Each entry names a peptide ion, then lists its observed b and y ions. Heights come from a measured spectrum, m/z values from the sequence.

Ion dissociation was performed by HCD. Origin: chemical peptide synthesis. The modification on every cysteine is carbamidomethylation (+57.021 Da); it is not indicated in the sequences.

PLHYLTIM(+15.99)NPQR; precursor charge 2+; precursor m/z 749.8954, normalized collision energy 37
175.119 / 100.0 = y1
211.144 / 14.9 = b2
348.203 / 80.6 = b3
400.230 / 30.4 = y3
511.266 / 17.1 = b4
514.273 / 11.5 = y4
875.440 / 46.2 = y7
988.524 / 65.3 = y8
1151.588 / 54.8 = y9

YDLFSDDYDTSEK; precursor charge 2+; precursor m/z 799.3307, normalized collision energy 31
147.113 / 9.4 = y1
276.155 / 3.0 = y2
279.098 / 100.0 = b2
363.187 / 6.1 = y3
392.182 / 37.2 = b3
464.235 / 9.8 = y4
539.250 / 2.1 = b4
579.262 / 8.8 = y5
742.325 / 9.3 = y6
857.352 / 7.2 = y7
972.379 / 12.2 = y8
1059.411 / 44.3 = y9
1206.480 / 23.4 = y10
1319.564 / 6.0 = y11
1434.591 / 4.3 = y12

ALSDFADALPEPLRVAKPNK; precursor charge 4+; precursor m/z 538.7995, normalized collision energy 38
131.081 / 30.6 = y2^2+
147.113 / 9.8 = y1
185.128 / 4.9 = b2
261.156 / 8.6 = y2
272.160 / 5.4 = b3
358.208 / 37.6 = y3
387.187 / 8.7 = b4
416.919 / 7.7 = y11^3+
486.303 / 4.4 = y4
511.827 / 40.2 = y9^2+
534.256 / 5.9 = b5
576.348 / 7.3 = y10^2+
605.293 / 4.9 = b6
624.875 / 100.0 = y11^2+
681.417 / 7.6 = y12^2+
716.935 / 6.5 = y13^2+
720.320 / 9.7 = b7
774.449 / 5.5 = y14^2+
791.357 / 5.2 = b8
809.967 / 5.4 = y15^2+
1022.647 / 16.8 = y9
1151.690 / 2.5 = y10
1248.742 / 7.1 = y11

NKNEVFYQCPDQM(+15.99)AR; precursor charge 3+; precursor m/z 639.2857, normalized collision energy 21
175.119 / 1.4 = y1
243.145 / 2.8 = b2
246.156 / 1.8 = y2
366.687 / 1.9 = b6^2+
367.169 / 35.7 = y6^2+
393.191 / 1.6 = y3
447.184 / 24.0 = y7^2+
448.219 / 9.0 = b7^2+
486.231 / 4.8 = b4
511.213 / 14.9 = y8^2+
512.248 / 16.5 = b8^2+
521.250 / 7.8 = y4
585.299 / 18.2 = b5
592.264 / 33.8 = b9^2+
636.277 / 4.6 = y5
666.279 / 13.2 = y10^2+
698.304 / 1.1 = b11^2+
715.813 / 2.2 = y11^2+
732.367 / 29.2 = b6
733.330 / 100.0 = y6
762.333 / 0.9 = b12^2+
835.851 / 1.6 = b13^2+
837.356 / 2.4 = y13^2+
893.360 / 35.4 = y7
895.431 / 15.5 = b7
1021.419 / 7.1 = y8
1023.489 / 14.9 = b8
1183.520 / 8.7 = b9